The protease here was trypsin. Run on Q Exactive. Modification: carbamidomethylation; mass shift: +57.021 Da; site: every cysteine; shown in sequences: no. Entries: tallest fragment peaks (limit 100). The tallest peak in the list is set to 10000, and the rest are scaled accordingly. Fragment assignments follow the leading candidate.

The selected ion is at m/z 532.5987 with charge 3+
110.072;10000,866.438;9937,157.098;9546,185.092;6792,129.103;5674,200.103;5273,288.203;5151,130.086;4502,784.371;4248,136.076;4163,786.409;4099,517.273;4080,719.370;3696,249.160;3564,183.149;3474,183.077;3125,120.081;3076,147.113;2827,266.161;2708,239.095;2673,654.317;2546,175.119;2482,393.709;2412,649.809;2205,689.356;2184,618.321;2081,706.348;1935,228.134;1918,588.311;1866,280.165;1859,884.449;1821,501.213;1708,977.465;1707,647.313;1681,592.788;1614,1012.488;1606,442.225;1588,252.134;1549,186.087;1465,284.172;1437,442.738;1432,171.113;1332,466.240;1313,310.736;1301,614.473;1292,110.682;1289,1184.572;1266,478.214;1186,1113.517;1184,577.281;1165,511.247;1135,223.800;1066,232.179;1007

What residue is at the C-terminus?
Lysine (K).

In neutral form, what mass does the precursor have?
From (m/z − 1.00728) × 3 we get 1594.774 Da.

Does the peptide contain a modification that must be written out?
Modifications to report: none.

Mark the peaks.
m/z 147.113: y1 +K
m/z 284.172: y2 +H
m/z 647.313: y5 +ESF
m/z 784.371: y6 +H
m/z 442.225: y7 2+ +V
m/z 1012.488: y8 +E
m/z 1184.572: y10 +AT
m/z 592.788: y10 2+
m/z 649.809: y11 2+ +N
m/z 706.348: y12 2+ +L
m/z 185.092: b2 +SP
m/z 129.103: y1-H2O
m/z 130.086: y1-NH3
m/z 266.161: y2-H2O
m/z 280.165: b3-H2O
m/z 466.240: b9-H2O 2+
m/z 157.098: a2
m/z 501.213: int. HESF
m/z 110.072: imm. H
m/z 120.081: imm. F

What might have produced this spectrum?
SPLNATEVHESFHK
Match confidence: firm, 99%